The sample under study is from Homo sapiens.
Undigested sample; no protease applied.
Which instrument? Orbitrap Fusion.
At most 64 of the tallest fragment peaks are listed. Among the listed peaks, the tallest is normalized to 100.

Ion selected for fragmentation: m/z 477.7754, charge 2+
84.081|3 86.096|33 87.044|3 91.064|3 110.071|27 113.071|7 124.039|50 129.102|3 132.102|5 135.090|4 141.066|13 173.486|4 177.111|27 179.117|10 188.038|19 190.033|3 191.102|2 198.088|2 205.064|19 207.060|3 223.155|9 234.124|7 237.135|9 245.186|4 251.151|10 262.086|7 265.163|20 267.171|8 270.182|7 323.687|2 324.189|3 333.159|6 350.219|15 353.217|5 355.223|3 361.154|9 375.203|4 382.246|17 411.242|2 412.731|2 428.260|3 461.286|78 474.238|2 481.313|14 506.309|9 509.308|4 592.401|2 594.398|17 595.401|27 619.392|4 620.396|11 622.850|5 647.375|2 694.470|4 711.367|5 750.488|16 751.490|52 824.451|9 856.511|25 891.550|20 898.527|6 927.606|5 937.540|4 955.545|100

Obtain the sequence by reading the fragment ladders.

A neutral mass of 953.536 Da follows from the precursor at m/z 477.7754 with charge 2+.

For the y series, read from the C-terminus and start from water plus a proton (19.018):
y1 132.102: +113.084 = L/I
y2 245.186: +113.084 = L/I
y3 382.246: +137.060 = H
y4 481.313: +99.067 = V
y5 594.398: +113.085 = L/I
y ion 750.488: +156.090 = a gap (could be R, or G + V, in either order)
Mass difference, last y ion to MH+: 204.06 = a gap (could be C + T, or G + M(+15.99), in either order)

b ions: N-terminus first, starting mass one proton (1.007):
b2 205.064: +204.057 = a gap (could be C + T, or G + M(+15.99), in either order)
b3 262.086: +57.022 = G
b4 361.154: +99.068 = V
b5 474.238: +113.084 = L/I

So far the sequence reads [204.057]GVLVHLL, with masses in place of the unread parts. Read L as L or I.

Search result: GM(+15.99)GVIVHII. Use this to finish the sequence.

- GM(+15.99): calculated 204.057, observed 204.057
The whole peptide comes to 953.537 Da, against 953.536 measured.

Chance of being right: 0.99
Annotation: 86.096 = immonium L/I; 110.071 = immonium H; 132.102 = y1; 141.066 = b2-CH4SO; 198.088 = b3-CH4SO; 205.064 = b2; 245.186 = y2; 262.086 = b3; 270.182 = int(GVI); 333.159 = a4; 350.219 = int(IVH); 361.154 = b4; 382.246 = y3; 474.238 = b5; 481.313 = y4; 509.308 = b6-CH4SO; 594.398 = y5; 750.488 = y7